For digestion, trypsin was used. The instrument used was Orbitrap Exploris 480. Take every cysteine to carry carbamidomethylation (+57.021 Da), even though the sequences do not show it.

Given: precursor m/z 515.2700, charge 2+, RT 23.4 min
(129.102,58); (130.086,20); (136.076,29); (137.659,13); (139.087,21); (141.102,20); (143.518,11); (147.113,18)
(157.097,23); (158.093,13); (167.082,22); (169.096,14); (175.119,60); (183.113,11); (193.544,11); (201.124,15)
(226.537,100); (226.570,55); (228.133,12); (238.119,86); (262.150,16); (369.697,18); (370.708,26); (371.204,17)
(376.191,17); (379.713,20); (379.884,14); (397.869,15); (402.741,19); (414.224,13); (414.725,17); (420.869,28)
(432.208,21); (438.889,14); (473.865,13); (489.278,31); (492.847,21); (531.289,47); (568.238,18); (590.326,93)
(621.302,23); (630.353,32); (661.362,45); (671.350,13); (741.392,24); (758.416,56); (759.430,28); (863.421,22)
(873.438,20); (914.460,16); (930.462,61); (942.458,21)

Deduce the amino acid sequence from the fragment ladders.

A precursor at m/z 515.2700 with charge 2+ means a neutral mass of 1028.525 Da.

y ladder as read from the C-terminus, with water plus a proton (19.018) as the base:
y1 175.119: +156.101 = R
y? 531.289: +356.170 = an unresolved gap
y? 630.353: +99.064 = V
y? 758.416: +128.063 = Q
y? 873.438: +115.022 = D
y? 930.462: +57.024 = G
Intact peptide (MH+) less the final y ion: 99.07 = V

What the steps support is VGDQV<gap 356.170>R; they leave the rest open.

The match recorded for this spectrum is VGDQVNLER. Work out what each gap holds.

356.170 Da is NLE, whose residues add up to 356.170.
The peptide's calculated mass is 1028.525 Da.

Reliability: high
Peak labels: 930.462 [y8]; 175.119 [y1]; 129.102 [a2]; 758.416 [y6]; 531.289 [y4]; 630.353 [y5]; 370.708 [y6-H2O++]; 741.392 [y6-NH3]; 157.097 [b2]; 139.087 [b2-H2O]; 873.438 [y7]; 379.713 [y6++]; 371.204 [y6-NH3++]; 158.093 [y1-NH3]